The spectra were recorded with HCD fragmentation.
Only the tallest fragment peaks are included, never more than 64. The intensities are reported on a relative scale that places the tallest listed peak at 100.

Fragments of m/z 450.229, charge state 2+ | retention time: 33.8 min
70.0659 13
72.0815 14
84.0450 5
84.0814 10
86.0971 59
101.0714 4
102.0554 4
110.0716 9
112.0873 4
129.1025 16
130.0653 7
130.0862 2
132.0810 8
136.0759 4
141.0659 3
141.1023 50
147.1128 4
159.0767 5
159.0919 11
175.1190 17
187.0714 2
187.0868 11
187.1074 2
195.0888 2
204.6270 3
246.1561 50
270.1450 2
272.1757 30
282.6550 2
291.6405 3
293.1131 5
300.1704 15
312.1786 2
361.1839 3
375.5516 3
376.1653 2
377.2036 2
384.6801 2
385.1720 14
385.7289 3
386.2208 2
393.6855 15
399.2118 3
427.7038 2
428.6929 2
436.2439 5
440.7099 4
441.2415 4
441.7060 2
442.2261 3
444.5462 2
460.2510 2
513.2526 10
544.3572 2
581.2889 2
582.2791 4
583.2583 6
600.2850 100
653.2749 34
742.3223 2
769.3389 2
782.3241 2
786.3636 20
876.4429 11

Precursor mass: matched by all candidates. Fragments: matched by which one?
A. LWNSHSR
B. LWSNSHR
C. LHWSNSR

Pick B, LWSNSHR. Count the b and y ions that match: 6 for A, 8 for B and 3 for C.

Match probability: 99%
Peak assignments: 86.0971: immonium L/I; 110.0716: immonium H; 112.0873: immonium R-NH3; 159.0919: immonium W; 175.1190: y1; 272.1757: a2; 291.6405: y5-H2O^2; 300.1704: b2; 312.1786: y2; 384.6801: y6-H2O^2; 385.1720: y6-NH3^2; 393.6855: y6^2; 399.2118: y3; 513.2526: y4; 582.2791: y5-H2O; 583.2583: y5-NH3; 600.2850: y5; 769.3389: y6-NH3; 786.3636: y6